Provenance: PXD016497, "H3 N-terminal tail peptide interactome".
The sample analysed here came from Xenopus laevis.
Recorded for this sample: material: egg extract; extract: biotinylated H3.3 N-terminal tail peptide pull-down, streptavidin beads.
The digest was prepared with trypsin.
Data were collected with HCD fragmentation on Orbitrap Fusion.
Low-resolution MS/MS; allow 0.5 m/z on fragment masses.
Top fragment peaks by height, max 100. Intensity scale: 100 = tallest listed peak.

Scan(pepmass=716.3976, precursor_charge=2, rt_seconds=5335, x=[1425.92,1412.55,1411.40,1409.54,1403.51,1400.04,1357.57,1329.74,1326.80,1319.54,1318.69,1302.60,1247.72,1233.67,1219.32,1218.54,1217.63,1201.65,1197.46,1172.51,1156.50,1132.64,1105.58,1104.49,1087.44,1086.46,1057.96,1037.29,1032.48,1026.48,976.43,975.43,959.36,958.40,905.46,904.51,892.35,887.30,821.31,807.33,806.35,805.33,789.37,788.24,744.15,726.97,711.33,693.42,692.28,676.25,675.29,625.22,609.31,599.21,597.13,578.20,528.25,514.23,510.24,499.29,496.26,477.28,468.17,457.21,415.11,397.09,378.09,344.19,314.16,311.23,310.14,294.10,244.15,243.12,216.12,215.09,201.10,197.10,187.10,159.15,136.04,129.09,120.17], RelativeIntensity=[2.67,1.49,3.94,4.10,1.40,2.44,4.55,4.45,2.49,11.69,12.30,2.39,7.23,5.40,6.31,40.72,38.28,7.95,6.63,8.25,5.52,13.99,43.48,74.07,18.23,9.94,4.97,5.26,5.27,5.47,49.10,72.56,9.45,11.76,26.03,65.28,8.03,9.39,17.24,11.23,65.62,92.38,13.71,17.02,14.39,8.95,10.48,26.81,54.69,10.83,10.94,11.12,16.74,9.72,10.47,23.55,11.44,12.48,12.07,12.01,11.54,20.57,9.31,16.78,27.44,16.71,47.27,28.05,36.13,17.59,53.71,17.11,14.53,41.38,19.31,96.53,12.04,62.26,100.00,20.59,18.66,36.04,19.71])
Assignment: ITLEAVLNTVCQK
ID confidence: near certain
Modified residues: none
Calculated monoisotopic mass: 1430.7803 Da
Mass error: +0.2 ppm
Share of listed intensity explained: 61%
Bond coverage: 10 of 12
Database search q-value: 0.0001
Organism: Xenopus laevis
Fragment ions: y3 +CQK (378.09), y4 +V (477.28), y5 +T (578.20), y6 +N (692.28), y7 +L (805.33), y8 +V (904.51), y9 +A (975.43), y10 +E (1104.49), y11 +L (1217.63), y12 +T (1318.69), b2 +IT (215.09), b4 +LE (457.21), b5 +A (528.25), y1-H2O (129.09), y6-NH3 (675.29), y9-NH3 (958.40), y10-H2O (1086.46), y10-NH3 (1087.44), b2-H2O (197.10), b3-H2O (310.14), b5-H2O (510.24), a2 (187.10), a10 (1026.48), b6-H2O or y11^2+ (609.31), y6 13C (693.42), y8 13C (905.46), y9 13C (976.43), y10 13C (1105.58), y12 13C (1319.54)